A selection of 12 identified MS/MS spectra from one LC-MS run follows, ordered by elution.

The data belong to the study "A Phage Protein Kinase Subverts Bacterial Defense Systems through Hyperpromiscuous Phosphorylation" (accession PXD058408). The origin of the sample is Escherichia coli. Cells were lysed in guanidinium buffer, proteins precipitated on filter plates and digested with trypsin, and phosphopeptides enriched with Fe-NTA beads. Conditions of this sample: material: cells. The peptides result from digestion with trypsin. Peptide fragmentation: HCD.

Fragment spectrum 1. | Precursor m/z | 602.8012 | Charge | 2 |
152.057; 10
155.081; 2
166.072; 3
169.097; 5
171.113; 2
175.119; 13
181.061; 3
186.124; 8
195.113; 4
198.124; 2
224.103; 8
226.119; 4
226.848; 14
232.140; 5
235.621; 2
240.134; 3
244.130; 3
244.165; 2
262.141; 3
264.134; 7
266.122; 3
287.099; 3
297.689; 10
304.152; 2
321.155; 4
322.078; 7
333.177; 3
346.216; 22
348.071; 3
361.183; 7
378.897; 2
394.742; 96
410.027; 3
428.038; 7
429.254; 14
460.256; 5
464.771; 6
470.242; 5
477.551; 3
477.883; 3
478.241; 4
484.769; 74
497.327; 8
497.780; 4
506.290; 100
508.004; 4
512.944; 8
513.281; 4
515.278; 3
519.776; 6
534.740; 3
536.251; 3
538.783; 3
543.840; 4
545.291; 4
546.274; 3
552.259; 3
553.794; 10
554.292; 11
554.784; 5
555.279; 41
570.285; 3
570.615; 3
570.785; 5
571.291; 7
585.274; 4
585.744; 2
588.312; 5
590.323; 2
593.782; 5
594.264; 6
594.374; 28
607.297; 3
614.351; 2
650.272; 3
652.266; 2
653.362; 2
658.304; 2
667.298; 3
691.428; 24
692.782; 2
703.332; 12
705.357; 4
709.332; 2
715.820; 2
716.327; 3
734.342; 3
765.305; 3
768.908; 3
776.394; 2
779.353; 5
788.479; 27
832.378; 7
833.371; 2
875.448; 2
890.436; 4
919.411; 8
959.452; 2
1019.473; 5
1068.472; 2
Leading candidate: GKENADSTLNR (confidence 90%)
Intensity explained: 5% | Neutral mass: 1203.588 Da
Assignments:
mz,ion
175.119,y1
186.124,b2
169.097,b2-NH3
1019.473,y9
890.436,y8
705.357,y6
590.323,y5
776.394,y7

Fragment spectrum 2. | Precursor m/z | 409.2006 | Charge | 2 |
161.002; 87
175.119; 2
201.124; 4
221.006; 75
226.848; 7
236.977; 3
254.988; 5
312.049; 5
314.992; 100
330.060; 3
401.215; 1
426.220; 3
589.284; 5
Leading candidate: DLYGHGR (confidence 90%)
Intensity explained: 5% | Neutral mass: 816.387 Da
Assignments:
mz,ion
589.284,y5
201.124,a2
426.220,y4
175.119,y1

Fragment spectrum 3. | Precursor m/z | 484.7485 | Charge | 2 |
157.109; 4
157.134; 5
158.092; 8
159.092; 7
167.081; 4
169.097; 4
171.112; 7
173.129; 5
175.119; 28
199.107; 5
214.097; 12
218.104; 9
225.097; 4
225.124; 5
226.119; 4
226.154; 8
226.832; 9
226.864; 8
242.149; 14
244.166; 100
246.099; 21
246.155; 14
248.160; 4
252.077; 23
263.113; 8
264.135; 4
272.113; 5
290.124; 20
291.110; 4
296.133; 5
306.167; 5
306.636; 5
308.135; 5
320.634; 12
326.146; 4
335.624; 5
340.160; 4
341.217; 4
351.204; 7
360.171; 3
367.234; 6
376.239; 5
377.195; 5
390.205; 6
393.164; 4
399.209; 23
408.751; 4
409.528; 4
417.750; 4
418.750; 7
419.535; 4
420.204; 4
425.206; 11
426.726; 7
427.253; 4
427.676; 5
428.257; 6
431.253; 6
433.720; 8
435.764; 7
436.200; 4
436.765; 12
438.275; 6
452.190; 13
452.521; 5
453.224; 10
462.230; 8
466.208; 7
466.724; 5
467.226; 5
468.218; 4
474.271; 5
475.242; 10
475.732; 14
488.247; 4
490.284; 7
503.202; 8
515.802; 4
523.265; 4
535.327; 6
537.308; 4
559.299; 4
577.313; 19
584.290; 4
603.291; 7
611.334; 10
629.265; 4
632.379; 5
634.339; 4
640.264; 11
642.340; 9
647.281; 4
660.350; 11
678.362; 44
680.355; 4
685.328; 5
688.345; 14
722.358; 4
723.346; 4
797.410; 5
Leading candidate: NGSVHIDAR (confidence 90%)
Intensity explained: 10% | Neutral mass: 967.482 Da
Assignments:
mz,ion
175.119,y1
246.155,y2
611.334,y5
158.092,y1-NH3
390.205,y7-H2O++
474.271,y4
306.167,y5++
157.109,y1-H2O
723.346,b7
340.160,b4-H2O

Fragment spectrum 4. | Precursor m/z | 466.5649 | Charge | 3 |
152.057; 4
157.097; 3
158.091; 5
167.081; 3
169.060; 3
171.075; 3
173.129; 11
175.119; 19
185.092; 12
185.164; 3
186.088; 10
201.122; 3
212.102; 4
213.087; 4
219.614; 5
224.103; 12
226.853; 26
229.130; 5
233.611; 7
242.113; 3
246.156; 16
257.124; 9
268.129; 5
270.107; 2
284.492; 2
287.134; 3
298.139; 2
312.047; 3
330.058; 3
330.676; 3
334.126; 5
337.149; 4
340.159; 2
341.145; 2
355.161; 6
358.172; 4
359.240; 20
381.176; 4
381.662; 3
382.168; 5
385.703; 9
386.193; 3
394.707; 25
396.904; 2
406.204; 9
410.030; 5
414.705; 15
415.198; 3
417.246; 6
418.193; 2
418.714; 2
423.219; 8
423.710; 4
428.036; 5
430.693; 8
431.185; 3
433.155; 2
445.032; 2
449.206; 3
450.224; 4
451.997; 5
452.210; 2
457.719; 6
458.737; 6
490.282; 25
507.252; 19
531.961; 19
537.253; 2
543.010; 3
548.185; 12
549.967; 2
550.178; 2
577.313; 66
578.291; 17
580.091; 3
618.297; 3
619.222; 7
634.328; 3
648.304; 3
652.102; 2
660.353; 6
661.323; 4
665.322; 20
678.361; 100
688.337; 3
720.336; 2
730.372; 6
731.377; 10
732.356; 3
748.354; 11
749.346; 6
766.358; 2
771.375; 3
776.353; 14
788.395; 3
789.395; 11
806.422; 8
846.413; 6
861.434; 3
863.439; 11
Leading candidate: RDGHALSDEEIR (confidence 90%)
Intensity explained: 7% | Neutral mass: 1396.673 Da
Assignments:
mz,ion
175.119,y1
748.354,y6
233.611,b4++
417.246,y3
158.091,y1-NH3
661.323,y5
861.434,y7
720.336,b7-NH3
537.253,b5
418.193,b8-NH3++

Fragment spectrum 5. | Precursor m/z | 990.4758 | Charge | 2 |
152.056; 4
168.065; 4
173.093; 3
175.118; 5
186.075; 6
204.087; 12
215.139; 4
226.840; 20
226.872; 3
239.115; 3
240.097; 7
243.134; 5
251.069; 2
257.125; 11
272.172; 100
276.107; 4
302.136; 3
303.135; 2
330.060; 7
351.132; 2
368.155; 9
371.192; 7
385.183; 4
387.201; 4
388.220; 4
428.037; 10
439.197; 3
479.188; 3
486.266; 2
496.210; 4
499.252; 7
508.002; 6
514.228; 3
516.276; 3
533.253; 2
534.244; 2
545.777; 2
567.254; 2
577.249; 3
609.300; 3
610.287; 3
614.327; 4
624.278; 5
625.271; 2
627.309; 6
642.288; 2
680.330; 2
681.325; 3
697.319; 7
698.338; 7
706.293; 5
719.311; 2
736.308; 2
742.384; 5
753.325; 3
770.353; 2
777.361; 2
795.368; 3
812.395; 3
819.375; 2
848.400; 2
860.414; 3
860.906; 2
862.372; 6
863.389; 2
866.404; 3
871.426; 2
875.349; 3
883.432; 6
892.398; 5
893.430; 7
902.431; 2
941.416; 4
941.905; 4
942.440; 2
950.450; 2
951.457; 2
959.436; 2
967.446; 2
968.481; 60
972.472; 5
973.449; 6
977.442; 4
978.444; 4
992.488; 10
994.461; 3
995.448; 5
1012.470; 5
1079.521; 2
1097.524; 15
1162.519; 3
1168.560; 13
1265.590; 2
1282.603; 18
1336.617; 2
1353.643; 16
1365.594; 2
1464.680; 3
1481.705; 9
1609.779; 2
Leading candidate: LEQQQANAEPEQQVDPR (confidence 99%)
Intensity explained: 59% | Neutral mass: 1978.937 Da
Assignments:
mz,ion
272.172,y2
968.481,y8
1282.603,y11
1353.643,y12
1097.524,y9
1168.560,y10
257.125,internal QQ
1481.705,y13
697.319,internal PEQQVD
499.252,b4
371.192,b3
627.309,b5
883.432,b8
175.118,y1
995.448,b9-NH3
1012.470,b9
742.384,y6
243.134,b2
385.183,internal QQQ
614.327,y5
387.201,y3
215.139,a2
866.404,b8-NH3
1464.680,y13-NH3
610.287,b5-NH3
860.414,y15-H2O++
812.395,b7
681.325,b6-NH3
795.368,b7-NH3
514.228,internal EQQQ
609.300,b5-H2O
994.461,b9-H2O
1079.521,y9-H2O
951.457,y8-NH3
871.426,y7
486.266,y4
1336.617,y12-NH3
860.906,y15-NH3++
680.330,b6-H2O

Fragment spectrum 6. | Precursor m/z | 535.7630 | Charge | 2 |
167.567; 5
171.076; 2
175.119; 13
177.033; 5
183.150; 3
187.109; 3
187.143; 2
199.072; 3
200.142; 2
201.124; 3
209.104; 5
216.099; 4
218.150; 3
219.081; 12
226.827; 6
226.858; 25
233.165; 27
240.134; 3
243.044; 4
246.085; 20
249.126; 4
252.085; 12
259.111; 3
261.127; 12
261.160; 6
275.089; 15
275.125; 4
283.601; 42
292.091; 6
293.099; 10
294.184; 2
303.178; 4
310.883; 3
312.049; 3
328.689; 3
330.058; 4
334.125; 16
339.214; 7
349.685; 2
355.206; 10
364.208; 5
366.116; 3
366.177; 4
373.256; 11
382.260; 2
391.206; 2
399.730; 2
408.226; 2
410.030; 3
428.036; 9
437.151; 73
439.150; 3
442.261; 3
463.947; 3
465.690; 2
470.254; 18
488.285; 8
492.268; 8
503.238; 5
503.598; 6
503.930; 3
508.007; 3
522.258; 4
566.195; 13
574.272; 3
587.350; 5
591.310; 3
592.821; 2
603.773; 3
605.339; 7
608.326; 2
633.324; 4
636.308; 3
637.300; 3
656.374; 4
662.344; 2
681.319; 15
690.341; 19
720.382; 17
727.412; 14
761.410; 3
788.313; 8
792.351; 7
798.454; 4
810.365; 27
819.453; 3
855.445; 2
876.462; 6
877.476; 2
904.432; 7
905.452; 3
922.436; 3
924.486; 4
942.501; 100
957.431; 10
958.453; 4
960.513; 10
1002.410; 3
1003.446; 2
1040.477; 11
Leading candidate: LFEGSENFK (confidence 90%)
Intensity explained: 12% | Neutral mass: 1069.511 Da
Assignments:
mz,ion
810.365,y7
233.165,a2
681.319,y6
957.431,y8
792.351,y7-H2O
261.160,b2
408.226,y3
294.184,y2

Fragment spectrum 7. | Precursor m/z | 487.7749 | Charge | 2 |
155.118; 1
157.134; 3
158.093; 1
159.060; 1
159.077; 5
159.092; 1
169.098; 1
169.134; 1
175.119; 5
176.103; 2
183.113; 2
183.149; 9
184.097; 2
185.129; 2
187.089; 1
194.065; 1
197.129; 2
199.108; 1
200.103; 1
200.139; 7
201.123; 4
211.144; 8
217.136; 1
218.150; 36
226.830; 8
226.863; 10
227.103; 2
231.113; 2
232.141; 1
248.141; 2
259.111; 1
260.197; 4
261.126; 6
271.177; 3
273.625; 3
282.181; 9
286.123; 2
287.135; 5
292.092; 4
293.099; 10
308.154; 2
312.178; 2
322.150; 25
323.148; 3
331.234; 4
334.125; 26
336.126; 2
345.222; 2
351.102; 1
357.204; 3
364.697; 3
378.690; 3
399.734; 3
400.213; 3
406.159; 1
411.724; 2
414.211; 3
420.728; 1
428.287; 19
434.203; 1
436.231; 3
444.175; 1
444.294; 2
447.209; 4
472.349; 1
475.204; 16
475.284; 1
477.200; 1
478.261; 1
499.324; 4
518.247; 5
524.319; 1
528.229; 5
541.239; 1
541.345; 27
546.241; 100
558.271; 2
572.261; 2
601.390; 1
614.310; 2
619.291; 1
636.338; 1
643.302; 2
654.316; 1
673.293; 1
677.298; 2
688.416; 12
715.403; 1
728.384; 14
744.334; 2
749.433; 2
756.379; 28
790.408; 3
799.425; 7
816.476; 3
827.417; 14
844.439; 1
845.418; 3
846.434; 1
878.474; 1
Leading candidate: SAQFPVLGR (confidence 90%)
Intensity explained: 12% | Neutral mass: 973.535 Da
Assignments:
mz,ion
541.345,y5
688.416,y6
287.135,b3
159.077,b2
175.119,y1
816.476,y7
271.177,y5++
444.294,y4
345.222,y3
158.093,y1-NH3
232.141,y2
524.319,y5-NH3
434.203,b4

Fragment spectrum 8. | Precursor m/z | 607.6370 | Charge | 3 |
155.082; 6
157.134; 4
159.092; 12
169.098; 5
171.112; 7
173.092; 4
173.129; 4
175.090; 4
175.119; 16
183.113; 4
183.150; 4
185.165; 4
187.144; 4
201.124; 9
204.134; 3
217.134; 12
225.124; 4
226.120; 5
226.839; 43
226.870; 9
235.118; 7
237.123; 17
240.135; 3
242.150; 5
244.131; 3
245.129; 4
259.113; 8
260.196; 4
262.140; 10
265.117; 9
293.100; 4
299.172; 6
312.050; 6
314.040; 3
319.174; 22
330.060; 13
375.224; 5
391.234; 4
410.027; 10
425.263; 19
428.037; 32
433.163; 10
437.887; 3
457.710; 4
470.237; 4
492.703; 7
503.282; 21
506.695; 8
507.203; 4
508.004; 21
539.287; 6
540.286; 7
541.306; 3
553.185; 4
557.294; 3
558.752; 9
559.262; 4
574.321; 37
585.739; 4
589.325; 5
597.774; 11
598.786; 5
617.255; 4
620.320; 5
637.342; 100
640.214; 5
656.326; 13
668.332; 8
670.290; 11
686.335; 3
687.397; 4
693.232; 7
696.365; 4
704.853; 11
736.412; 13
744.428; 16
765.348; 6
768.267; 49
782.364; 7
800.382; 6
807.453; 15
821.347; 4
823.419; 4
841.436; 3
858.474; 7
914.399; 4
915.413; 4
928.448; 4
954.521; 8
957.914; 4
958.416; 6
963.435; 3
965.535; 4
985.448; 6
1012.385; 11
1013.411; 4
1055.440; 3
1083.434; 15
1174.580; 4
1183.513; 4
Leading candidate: EADKLENYNGLAGAIDK (confidence 99%)
Intensity explained: 17% | Neutral mass: 1819.889 Da
Assignments:
mz,ion
574.321,y6
503.282,y5
744.428,y8
262.140,y2
558.752,b10-H2O++
668.332,b6-H2O
858.474,y9
782.364,b7-H2O
539.287,b5-H2O
800.382,b7
375.224,y3
687.397,y7
173.092,a2
963.435,b8
686.335,b6
557.294,b5
244.131,y2-H2O
841.436,y9-NH3

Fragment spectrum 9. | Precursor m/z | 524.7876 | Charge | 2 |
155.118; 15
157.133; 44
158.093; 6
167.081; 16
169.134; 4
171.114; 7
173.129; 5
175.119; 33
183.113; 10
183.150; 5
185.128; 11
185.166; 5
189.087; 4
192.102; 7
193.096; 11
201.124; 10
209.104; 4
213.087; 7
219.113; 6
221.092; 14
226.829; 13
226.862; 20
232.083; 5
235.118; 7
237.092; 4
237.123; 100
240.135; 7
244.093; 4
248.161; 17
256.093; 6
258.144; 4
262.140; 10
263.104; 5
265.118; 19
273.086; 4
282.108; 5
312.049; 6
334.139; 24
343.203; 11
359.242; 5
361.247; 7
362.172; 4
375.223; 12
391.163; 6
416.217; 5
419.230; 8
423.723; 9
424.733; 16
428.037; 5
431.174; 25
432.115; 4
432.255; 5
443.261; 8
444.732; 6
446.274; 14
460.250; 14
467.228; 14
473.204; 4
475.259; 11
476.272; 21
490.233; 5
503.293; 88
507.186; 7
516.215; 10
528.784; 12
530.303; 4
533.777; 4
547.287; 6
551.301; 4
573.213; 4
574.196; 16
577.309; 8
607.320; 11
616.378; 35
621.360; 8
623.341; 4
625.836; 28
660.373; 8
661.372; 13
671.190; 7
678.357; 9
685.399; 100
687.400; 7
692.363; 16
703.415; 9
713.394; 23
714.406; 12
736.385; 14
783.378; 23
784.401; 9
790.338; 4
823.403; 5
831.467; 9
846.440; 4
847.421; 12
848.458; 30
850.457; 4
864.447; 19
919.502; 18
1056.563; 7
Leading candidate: ALQDFVIDK (confidence 90%)
Intensity explained: 11% | Neutral mass: 1047.561 Da
Assignments:
mz,ion
157.133,a2
864.447,y7
736.385,y6
847.421,y7-NH3
375.223,y3
185.128,b2
262.140,y2
423.723,y7-H2O++
621.360,y5
846.440,y7-H2O
Probable co-eluting peptide: YGTPPHAGLAFGLDR [z=3] - y1 175.119, b2 221.092, y4 460.250, y5 607.320, y6 678.357, y8 848.458, y9 919.502, y10 1056.563

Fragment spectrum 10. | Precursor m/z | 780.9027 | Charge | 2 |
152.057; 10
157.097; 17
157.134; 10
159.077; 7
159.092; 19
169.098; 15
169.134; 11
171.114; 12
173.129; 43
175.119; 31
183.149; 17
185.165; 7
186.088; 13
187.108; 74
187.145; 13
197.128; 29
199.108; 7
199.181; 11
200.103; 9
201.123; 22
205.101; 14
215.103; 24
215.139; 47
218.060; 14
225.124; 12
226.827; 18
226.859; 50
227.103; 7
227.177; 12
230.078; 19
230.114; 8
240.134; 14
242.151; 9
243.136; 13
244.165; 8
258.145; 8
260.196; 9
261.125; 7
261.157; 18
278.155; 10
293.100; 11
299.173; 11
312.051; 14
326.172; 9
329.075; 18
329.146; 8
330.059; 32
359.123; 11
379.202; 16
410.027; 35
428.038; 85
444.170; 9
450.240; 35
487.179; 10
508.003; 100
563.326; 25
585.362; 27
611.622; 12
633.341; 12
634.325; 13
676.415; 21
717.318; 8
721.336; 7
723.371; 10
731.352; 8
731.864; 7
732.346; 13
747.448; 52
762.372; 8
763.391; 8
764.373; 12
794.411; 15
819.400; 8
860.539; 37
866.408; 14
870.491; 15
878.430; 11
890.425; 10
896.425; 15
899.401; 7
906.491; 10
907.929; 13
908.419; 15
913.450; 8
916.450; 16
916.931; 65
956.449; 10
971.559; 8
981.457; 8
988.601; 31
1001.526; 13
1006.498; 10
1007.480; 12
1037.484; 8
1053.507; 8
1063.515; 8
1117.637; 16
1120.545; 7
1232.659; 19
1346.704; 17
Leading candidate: DVNDEQLALIATMK (confidence 99%)
Intensity explained: 25% | Neutral mass: 1559.791 Da
Assignments:
mz,ion
187.108,a2
747.448,y7
860.539,y8
450.240,y4
988.601,y9
563.326,y5
215.103,b2
676.415,y6
1232.659,y11
1346.704,y12
1117.637,y10
379.202,y3
359.123,internal NDE
278.155,y2
487.179,internal NDEQ
444.170,b4
981.457,b9-NH3
971.559,y9-NH3
329.146,b3
261.125,y2-NH3

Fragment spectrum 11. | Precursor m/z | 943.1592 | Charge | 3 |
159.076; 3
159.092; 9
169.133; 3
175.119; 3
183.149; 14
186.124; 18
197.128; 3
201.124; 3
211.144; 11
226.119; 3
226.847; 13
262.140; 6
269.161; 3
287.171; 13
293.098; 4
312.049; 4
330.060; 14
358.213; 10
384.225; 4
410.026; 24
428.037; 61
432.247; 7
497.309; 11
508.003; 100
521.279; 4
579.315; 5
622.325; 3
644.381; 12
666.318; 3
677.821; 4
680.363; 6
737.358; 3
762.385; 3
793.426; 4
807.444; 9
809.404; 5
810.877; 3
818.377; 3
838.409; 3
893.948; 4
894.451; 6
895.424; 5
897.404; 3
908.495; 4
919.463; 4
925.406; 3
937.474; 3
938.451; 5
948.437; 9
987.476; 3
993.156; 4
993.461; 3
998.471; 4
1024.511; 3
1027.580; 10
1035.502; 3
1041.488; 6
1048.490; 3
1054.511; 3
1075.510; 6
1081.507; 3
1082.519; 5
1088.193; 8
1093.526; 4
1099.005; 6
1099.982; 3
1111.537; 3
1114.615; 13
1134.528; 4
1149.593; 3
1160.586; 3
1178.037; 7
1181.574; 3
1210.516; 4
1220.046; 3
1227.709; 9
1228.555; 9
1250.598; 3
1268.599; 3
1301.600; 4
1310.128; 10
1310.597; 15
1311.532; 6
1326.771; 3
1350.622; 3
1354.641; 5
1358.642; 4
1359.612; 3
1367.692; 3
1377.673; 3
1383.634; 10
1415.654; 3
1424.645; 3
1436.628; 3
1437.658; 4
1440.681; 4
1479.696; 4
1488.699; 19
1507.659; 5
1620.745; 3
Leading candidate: DVTAHAAATVSSWGFVISPEQILQTAK (confidence 90%)
Intensity explained: 11% | Neutral mass: 2826.456 Da
Assignments:
mz,ion
1114.615,y10
1027.580,y9
159.092,imm. W
1227.709,y11
1354.641,b14
919.463,b10-H2O
1093.526,b12-H2O
677.821,b14++
201.124,y2-NH3
1024.511,b11
937.474,b10
737.358,b8
1326.771,y12
1111.537,b12
838.409,b9
666.318,b7

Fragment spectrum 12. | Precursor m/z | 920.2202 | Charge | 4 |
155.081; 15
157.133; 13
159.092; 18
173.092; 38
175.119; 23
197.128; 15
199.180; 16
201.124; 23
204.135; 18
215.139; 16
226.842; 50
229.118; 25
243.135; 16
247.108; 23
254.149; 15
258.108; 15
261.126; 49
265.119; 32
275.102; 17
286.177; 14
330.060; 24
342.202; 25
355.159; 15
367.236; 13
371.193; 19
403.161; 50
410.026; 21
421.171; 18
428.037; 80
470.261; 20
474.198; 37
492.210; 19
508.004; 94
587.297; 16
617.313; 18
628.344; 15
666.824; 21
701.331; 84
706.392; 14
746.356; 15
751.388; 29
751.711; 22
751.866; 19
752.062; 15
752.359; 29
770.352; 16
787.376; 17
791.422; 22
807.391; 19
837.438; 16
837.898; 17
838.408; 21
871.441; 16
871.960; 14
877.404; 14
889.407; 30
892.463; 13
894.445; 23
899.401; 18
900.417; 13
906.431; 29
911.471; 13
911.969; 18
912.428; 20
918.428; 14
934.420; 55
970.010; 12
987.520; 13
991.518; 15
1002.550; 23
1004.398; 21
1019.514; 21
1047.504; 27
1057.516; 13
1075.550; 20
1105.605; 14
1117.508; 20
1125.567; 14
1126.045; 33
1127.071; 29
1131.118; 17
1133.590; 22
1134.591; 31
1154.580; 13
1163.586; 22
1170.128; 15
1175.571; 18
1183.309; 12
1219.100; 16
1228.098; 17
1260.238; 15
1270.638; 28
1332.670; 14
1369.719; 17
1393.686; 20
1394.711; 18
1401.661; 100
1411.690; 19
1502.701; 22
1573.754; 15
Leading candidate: EYQAIEQLAEHVPGVLLLTATPEQLGMESHFAR (confidence 90%)
Intensity explained: 33% | Neutral mass: 3676.852 Da
Assignments:
mz,ion
1401.661,y12
701.331,y12++
934.420,y8
403.161,b3-H2O
474.198,b4-H2O
265.119,a2
1047.504,y9
175.119,y1
894.445,y16++
1002.550,b18++
1502.701,y13
1393.686,b12-H2O
492.210,b4
751.866,y13++
1411.690,b12
421.171,b3
617.313,y5
1175.571,b10
837.898,y15++
787.376,y14++
275.102,b2-H2O
1573.754,y14
254.149,internal VPG
355.159,internal PEQ
746.356,y6
877.404,y7
286.177,internal LTA
1125.567,y21-NH3++
367.236,internal PGVL
Probable co-eluting peptide: GAEIVVHMGIDTVALEGK [z=2] - y2 204.135, b3 258.108, b4 371.193, b5 470.261, b7 706.392, y11 1133.590, y13 1369.719